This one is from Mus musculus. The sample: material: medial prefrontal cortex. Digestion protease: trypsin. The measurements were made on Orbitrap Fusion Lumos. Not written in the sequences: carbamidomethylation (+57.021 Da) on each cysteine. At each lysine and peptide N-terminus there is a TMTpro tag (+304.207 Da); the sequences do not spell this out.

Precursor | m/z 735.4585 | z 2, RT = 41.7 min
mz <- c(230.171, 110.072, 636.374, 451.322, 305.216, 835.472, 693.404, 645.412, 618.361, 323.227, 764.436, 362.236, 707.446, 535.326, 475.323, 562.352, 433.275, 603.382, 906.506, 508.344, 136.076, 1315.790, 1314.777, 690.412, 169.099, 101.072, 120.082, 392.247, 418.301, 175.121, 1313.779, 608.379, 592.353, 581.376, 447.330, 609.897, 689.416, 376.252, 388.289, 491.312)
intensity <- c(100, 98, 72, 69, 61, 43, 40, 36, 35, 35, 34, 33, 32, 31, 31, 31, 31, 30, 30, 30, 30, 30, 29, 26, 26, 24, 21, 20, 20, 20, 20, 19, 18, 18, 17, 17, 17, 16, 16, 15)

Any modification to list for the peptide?
Modifications to report: none.

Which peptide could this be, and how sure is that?
#1 GLSMAAALK (confidence 0.99)

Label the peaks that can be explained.
305.216 = tag ion | 362.236 = b1 | 447.330 = a2 | 451.322 = y1 | 475.323 = b2 | 562.352 = b3 | 693.404 = b4 | 764.436 = b5 | 835.472 = b6 | 906.506 = b7